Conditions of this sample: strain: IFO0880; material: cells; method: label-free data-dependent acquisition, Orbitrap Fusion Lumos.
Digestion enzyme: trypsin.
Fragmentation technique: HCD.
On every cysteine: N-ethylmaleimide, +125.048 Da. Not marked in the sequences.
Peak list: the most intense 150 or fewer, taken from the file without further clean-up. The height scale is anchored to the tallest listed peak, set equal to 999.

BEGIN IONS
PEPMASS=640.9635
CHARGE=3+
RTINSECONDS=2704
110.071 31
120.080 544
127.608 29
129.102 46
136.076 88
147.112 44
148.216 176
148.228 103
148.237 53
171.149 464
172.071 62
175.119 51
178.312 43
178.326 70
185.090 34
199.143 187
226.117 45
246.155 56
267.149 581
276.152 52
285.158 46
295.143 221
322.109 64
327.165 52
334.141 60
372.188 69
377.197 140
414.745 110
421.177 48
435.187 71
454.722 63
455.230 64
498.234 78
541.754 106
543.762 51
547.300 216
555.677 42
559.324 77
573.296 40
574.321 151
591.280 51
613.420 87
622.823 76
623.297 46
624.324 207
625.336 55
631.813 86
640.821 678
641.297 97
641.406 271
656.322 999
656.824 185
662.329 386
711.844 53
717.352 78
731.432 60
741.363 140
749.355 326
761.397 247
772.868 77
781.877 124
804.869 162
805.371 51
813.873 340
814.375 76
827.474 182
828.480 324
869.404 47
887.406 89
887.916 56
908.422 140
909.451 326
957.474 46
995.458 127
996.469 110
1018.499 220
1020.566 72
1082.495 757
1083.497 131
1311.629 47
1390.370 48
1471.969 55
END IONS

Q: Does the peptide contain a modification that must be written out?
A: Yep: oxidation on M9.

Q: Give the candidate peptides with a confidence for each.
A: {"FFEGEPQEM(ox)HVALNEK": "99%"}

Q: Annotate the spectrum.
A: 656.322 y11++, 267.149 a2, 120.080 imm. F, 813.873 y14++, 749.355 y13++, 295.143 b2, 624.324 y11-CH4SO++, 656.824 y11++ M+1, 804.869 y14-H2O++, 574.321 y5, 781.877 y14-CH4SO++, 887.406 y15++, 717.352 y13-CH4SO++, 814.375 y14++ M+1, 372.188 y3-H2O, 334.141 int(FEG), 711.844 y12-H2O++, 276.152 y2, 543.762 y9++, 805.371 y14-H2O++ M+1, 1311.629 y11, 129.102 y1-H2O, 957.474 y8, 147.112 y1, 110.071 imm. H